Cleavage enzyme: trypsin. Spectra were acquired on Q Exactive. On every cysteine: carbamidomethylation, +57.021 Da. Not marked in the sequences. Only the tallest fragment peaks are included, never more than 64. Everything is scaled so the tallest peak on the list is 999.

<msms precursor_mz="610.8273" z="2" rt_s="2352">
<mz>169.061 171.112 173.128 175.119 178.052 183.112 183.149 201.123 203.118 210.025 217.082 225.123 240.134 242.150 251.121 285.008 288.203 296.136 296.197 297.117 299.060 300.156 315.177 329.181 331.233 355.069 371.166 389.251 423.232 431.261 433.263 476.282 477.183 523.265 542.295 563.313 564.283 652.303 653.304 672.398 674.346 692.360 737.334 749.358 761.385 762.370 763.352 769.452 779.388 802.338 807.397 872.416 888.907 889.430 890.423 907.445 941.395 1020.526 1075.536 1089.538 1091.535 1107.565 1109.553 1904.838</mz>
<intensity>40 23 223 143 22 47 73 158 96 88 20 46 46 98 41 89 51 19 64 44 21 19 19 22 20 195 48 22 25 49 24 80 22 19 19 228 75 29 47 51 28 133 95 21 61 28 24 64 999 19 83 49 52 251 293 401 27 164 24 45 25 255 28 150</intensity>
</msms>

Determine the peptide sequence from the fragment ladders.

Precursor at m/z 610.8273 and 2+, hence neutral mass 1219.640 Da.

y series (read from the C-terminus; start 19.018, water plus a proton):
y1 175.119: +156.101 = R
y2 288.203: +113.084 = L/I
y3 389.251: +101.048 = T
y4 476.282: +87.031 = S
y5 563.313: +87.031 = S
y6 692.360: +129.047 = E
y7 779.388: +87.028 = S
y8 907.445: +128.057 = Q
y9 1020.526: +113.081 = L/I
y10 1107.565: +87.039 = S
What remains between the final y ion and the whole peptide (MH+)? 113.08 = L/I

ISLQSESSTLR, calculated mass 1219.641 Da, is the peptide that was matched. Telling L from I takes more than these masses.

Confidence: 99%
Assignments: 173.128: a2; 175.119: y1; 183.112: b2-H2O; 201.123: b2; 217.082: internal SE; 242.150: internal LQ; 288.203: y2; 296.197: b3-H2O; 329.181: internal SLQ; 389.251: y3; 476.282: y4; 563.313: y5; 674.346: y6-H2O; 692.360: y6; 761.385: y7-H2O; 779.388: y7; 889.430: y8-H2O; 890.423: y8-NH3; 907.445: y8; 1020.526: y9; 1107.565: y10